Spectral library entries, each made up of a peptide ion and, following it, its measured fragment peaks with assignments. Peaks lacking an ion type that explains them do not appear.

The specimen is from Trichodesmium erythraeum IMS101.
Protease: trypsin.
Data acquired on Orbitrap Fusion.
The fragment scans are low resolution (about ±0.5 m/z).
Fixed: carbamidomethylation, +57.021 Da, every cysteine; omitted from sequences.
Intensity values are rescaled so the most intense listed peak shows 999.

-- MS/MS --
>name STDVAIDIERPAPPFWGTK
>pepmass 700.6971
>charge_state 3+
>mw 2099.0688
ProductMz I Ion
147.08 266 y1
159.11 613 Imm-W
161.09 217 a2
171.09 392 b2-18
189.09 185 b2
286.10 989 b3-18
304.07 700 b3
375.13 228 a4
429.20 178 y11^3
474.22 206 b5
491.25 314 y4
578.78 197 y10^2
757.37 531 y13^2
813.91 644 y14^2
832.38 793 y7
833.29 351 y7 13C
840.41 245 y15-18^2
849.38 999 y15^2
899.44 328 y16^2
956.93 495 y17^2
1000.50 177 y9
1513.74 257 y13
Confidence: secure

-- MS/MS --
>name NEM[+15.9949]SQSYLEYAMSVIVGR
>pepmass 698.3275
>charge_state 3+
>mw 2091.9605
ProductMz I Ion
136.06 919 Imm-Y
175.13 136 y1
215.13 147 y2-17
232.18 253 y2
331.26 207 y3
391.18 336 b3
392.20 111 b3 13C
444.29 531 y4
445.29 155 y4 13C
478.15 104 b4
543.34 362 y5
606.23 199 b5
630.32 888 y6
693.20 159 b6
761.36 999 y7
832.47 763 y8
833.46 328 y8 13C
839.25 189 b7-17
969.33 95 b8
995.49 476 y9
996.49 256 y9 13C
1098.36 193 b9
1124.61 256 y10
1125.58 145 y10 13C
Confidence: secure